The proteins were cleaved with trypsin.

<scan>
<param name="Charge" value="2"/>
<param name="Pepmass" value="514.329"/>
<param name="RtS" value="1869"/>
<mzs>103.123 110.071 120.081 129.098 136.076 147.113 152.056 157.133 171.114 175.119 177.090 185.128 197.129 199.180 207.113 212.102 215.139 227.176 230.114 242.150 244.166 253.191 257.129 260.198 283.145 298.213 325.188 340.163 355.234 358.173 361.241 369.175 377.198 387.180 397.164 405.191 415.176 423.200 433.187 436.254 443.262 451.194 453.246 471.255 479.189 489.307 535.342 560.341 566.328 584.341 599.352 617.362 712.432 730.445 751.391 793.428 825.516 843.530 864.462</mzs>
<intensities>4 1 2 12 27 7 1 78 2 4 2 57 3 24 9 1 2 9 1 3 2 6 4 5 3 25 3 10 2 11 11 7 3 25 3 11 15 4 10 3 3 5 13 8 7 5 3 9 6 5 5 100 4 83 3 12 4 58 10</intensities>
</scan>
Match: AIILGAQTIK
Chance of being right: 0.99
Chemical formula: C47H86N12O13 | Theoretical neutral mass: 1026.6437 Da | Share of listed intensity explained: 67% | Order not shown by the fragments: A1-I2
Labelled peaks:
147.113,y1
157.133,a2
171.114,internal LG
185.128,b2
197.129,internal TI-18
199.180,internal II-28
212.102,internal QT-18
215.139,internal TI
227.176,internal II
230.114,internal QT
242.150,internal LGA
260.198,y2
298.213,b3
355.234,internal ILGA
358.173,internal GAQT
361.241,y3
489.307,y4
560.341,y5
599.352,y6-18
617.362,y6
712.432,y7-18
730.445,y7
825.516,y8-18
843.530,y8